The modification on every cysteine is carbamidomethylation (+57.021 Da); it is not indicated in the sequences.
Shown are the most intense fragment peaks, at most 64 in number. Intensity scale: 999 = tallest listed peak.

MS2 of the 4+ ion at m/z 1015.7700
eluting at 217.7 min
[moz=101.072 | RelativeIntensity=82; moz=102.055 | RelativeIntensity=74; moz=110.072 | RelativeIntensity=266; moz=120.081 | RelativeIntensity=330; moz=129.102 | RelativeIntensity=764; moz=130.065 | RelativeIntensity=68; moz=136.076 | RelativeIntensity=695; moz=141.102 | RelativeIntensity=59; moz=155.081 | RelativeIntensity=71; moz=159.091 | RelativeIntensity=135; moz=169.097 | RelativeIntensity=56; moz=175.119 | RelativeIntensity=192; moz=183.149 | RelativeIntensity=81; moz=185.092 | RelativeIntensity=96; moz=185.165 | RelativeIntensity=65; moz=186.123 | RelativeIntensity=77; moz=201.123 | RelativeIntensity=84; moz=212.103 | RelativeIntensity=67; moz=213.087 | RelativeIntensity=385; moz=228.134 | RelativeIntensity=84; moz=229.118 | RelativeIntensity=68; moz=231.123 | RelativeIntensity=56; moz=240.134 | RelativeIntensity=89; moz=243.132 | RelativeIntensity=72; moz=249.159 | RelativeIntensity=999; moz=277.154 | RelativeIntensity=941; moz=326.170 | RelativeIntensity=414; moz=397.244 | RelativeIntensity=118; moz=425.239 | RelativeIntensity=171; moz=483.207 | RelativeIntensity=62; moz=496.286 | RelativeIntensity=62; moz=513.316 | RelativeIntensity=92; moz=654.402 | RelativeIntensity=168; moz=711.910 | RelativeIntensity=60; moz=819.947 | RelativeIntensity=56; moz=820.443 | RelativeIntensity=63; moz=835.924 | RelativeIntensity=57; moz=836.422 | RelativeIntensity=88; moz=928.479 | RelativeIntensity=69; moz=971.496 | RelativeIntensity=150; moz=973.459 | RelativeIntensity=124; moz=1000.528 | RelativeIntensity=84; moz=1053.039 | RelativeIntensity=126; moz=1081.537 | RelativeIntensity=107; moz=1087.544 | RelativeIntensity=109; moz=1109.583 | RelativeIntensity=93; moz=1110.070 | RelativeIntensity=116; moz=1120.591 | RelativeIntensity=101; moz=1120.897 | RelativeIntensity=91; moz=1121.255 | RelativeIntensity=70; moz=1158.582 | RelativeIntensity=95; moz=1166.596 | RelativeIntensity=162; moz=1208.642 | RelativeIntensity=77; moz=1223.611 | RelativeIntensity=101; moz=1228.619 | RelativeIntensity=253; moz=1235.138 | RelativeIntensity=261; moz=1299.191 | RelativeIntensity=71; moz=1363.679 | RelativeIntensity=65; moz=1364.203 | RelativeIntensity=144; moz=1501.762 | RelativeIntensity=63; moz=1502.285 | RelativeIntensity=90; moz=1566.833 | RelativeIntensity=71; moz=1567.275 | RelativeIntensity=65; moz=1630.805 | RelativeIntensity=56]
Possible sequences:
1. YLVPDLVQ(+0.98)EYIEKHNLYSSESEDRNAGVILAPLQR | likely, 75%
2. YLVPDLVQEYIEKHNLYSSESEDRNAGVILAPLQR with an M+1 precursor | long shot, 10%
The extra dalton could be deamidation or an isotope peak.
Organism: Homo sapiens; Neutral mass: 4059.051 Da
What each peak is, assuming the first:
[moz=101.072 | RelativeIntensity=82 | annotation=imm(Q); moz=102.055 | RelativeIntensity=74 | annotation=imm(E); moz=110.072 | RelativeIntensity=266 | annotation=imm(H); moz=120.081 | RelativeIntensity=330 | annotation=none; moz=129.102 | RelativeIntensity=764 | annotation=none; moz=130.065 | RelativeIntensity=68 | annotation=none; moz=136.076 | RelativeIntensity=695 | annotation=imm(Y); moz=141.102 | RelativeIntensity=59 | annotation=int(AP-CO); moz=155.081 | RelativeIntensity=71 | annotation=none; moz=159.091 | RelativeIntensity=135 | annotation=none; moz=169.097 | RelativeIntensity=56 | annotation=int(AP); moz=175.119 | RelativeIntensity=192 | annotation=y1; moz=183.149 | RelativeIntensity=81 | annotation=none; moz=185.092 | RelativeIntensity=96 | annotation=int(PD-CO); moz=185.165 | RelativeIntensity=65 | annotation=none; moz=186.123 | RelativeIntensity=77 | annotation=none; moz=201.123 | RelativeIntensity=84 | annotation=int(DL-CO); moz=212.103 | RelativeIntensity=67 | annotation=none; moz=213.087 | RelativeIntensity=385 | annotation=int(PD); moz=228.134 | RelativeIntensity=84 | annotation=int(NL); moz=229.118 | RelativeIntensity=68 | annotation=int(DL); moz=231.123 | RelativeIntensity=56 | annotation=none; moz=240.134 | RelativeIntensity=89 | annotation=none; moz=243.132 | RelativeIntensity=72 | annotation=int(IE); moz=249.159 | RelativeIntensity=999 | annotation=a2; moz=277.154 | RelativeIntensity=941 | annotation=b2; moz=326.170 | RelativeIntensity=414 | annotation=int(PDL); moz=397.244 | RelativeIntensity=118 | annotation=y7-NH3 2+; moz=425.239 | RelativeIntensity=171 | annotation=int(LVPD); moz=483.207 | RelativeIntensity=62 | annotation=none; moz=496.286 | RelativeIntensity=62 | annotation=y4-NH3; moz=513.316 | RelativeIntensity=92 | annotation=y4; moz=654.402 | RelativeIntensity=168 | annotation=y12 2+; moz=711.910 | RelativeIntensity=60 | annotation=y13 2+; moz=819.947 | RelativeIntensity=56 | annotation=y15 2+; moz=820.443 | RelativeIntensity=63 | annotation=y15 2+ 13C; moz=835.924 | RelativeIntensity=57 | annotation=none; moz=836.422 | RelativeIntensity=88 | annotation=none; moz=928.479 | RelativeIntensity=69 | annotation=none; moz=971.496 | RelativeIntensity=150 | annotation=y18 2+; moz=973.459 | RelativeIntensity=124 | annotation=none; moz=1000.528 | RelativeIntensity=84 | annotation=none; moz=1053.039 | RelativeIntensity=126 | annotation=y19 2+; moz=1081.537 | RelativeIntensity=107 | annotation=none; moz=1087.544 | RelativeIntensity=109 | annotation=y28 3+; moz=1109.583 | RelativeIntensity=93 | annotation=y20 2+; moz=1110.070 | RelativeIntensity=116 | annotation=none; moz=1120.591 | RelativeIntensity=101 | annotation=none; moz=1120.897 | RelativeIntensity=91 | annotation=none; moz=1121.255 | RelativeIntensity=70 | annotation=none; moz=1158.582 | RelativeIntensity=95 | annotation=none; moz=1166.596 | RelativeIntensity=162 | annotation=y21 2+; moz=1208.642 | RelativeIntensity=77 | annotation=none; moz=1223.611 | RelativeIntensity=101 | annotation=none; moz=1228.619 | RelativeIntensity=253 | annotation=none; moz=1235.138 | RelativeIntensity=261 | annotation=y22 2+; moz=1299.191 | RelativeIntensity=71 | annotation=y23 2+; moz=1363.679 | RelativeIntensity=65 | annotation=y24 2+; moz=1364.203 | RelativeIntensity=144 | annotation=none; moz=1501.762 | RelativeIntensity=63 | annotation=y26 2+; moz=1502.285 | RelativeIntensity=90 | annotation=none; moz=1566.833 | RelativeIntensity=71 | annotation=none; moz=1567.275 | RelativeIntensity=65 | annotation=none; moz=1630.805 | RelativeIntensity=56 | annotation=y28 2+]

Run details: Source species: Homo sapiens. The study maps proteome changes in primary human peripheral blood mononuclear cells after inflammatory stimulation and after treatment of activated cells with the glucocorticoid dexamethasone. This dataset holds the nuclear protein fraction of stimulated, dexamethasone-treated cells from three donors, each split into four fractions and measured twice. Experimental condition: material: peripheral blood mononuclear cells; treatment: inflammatory stimulation plus dexamethasone; extract: nuclear proteins; method: Q Exactive LC-MS/MS. Proteolysis was carried out with trypsin. Spectra were acquired by HCD fragmentation.